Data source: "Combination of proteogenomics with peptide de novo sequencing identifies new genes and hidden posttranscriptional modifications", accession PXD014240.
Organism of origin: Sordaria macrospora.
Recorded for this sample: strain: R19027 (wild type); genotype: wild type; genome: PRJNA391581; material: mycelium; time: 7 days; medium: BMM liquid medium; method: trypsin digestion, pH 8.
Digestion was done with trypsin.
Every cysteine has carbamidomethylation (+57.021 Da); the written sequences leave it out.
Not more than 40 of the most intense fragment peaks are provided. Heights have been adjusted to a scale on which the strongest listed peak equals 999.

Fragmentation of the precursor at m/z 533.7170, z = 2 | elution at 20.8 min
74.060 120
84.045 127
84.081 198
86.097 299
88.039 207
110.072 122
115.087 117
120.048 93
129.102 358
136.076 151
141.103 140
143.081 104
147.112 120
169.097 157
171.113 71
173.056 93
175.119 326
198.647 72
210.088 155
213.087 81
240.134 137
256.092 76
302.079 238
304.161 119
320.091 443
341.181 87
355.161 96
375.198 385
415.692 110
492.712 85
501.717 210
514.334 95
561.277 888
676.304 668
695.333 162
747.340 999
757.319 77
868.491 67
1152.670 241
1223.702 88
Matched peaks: 747.340 y6 | 561.277 y4 | 676.304 y5 | 320.091 b3 | 375.198 y3 | 175.119 y1 | 302.079 b3-H2O | 501.717 prec-CH4SO^2+ | 88.039 a1 | 84.045 Imm-E-H2O | 304.161 y2 | 173.056 b2 | 256.092 b3-CH4SO
Shortlist:
  DGM[Oxidation]ADWAER 99%
Mods: oxidation on M3 | Chemical formula: C43H63N13O17S | Precursor mass error: +0.8 ppm | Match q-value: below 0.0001 | Residues the ladder does not order: D1-G2